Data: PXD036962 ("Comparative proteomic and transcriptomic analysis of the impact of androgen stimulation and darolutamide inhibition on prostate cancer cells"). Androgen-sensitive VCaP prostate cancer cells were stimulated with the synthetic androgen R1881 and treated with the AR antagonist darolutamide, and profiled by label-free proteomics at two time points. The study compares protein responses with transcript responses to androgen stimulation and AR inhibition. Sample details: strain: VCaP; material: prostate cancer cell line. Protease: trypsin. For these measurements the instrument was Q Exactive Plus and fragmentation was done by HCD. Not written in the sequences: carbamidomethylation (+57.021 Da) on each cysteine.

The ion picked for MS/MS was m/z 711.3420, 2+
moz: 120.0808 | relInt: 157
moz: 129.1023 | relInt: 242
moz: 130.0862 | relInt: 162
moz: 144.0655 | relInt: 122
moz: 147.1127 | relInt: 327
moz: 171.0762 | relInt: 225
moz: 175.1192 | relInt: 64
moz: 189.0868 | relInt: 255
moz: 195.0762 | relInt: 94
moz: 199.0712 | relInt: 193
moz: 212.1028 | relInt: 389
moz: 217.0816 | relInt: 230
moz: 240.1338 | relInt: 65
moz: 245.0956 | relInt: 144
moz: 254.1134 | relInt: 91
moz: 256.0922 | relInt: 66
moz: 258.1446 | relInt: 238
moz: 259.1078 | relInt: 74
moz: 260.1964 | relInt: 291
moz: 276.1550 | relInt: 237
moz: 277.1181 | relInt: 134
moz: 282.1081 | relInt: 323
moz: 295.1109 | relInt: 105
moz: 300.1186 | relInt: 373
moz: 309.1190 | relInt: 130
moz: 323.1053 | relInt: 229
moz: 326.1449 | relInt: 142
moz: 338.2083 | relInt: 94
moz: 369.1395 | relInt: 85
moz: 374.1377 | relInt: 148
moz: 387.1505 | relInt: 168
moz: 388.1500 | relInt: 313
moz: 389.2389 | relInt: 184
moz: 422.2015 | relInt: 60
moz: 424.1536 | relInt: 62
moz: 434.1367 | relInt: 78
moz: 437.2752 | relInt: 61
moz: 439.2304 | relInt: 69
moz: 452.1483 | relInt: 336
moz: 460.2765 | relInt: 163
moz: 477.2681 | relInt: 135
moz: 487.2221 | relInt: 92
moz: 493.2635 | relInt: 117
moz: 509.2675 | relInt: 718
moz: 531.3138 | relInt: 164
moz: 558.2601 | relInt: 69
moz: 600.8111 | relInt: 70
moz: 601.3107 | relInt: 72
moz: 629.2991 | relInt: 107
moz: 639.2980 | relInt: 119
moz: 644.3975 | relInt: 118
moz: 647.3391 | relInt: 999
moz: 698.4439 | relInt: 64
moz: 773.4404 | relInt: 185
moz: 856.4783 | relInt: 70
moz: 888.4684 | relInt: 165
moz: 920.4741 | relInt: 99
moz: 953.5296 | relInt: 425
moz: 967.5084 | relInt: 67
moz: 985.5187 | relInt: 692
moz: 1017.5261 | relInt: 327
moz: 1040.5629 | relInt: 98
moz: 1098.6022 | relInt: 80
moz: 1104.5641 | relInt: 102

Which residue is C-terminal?
Lysine, K.

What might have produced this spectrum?
DTTSPM[Oxidation]ELAALEK
Match confidence: very likely, 90%

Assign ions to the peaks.
m/z 129.10: y1-H2O
m/z 130.09: y1-NH3
m/z 147.11: y1
m/z 189.09: a2
m/z 199.07: b2-H2O
m/z 217.08: b2
m/z 258.14: y2-H2O
m/z 276.16: y2
m/z 300.12: b3-H2O
m/z 374.14: PM[Oxidation]E internal
m/z 387.15: b4-H2O
m/z 389.24: y3
m/z 460.28: y4
m/z 477.27: y9-CH4SO^2+
m/z 487.22: PM[Oxidation]EL internal
m/z 509.27: y9^2+
m/z 531.31: y5
m/z 558.26: PM[Oxidation]ELA internal
m/z 629.30: PM[Oxidation]ELAA internal
m/z 644.40: y6
m/z 773.44: y7
m/z 856.48: y8-CH4SO
m/z 920.47: y8
m/z 953.53: y9-CH4SO
m/z 1017.53: y9
m/z 1040.56: y10-CH4SO
m/z 1104.56: y10

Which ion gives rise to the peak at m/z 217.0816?
The ion b2 accounts for m/z 217.0816: the first 2 residues (DT), charge 1+.

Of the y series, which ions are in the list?
y1, y2, y3, y4, y5, y6, y7, y8, y9 and y10.

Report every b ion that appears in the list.
b2.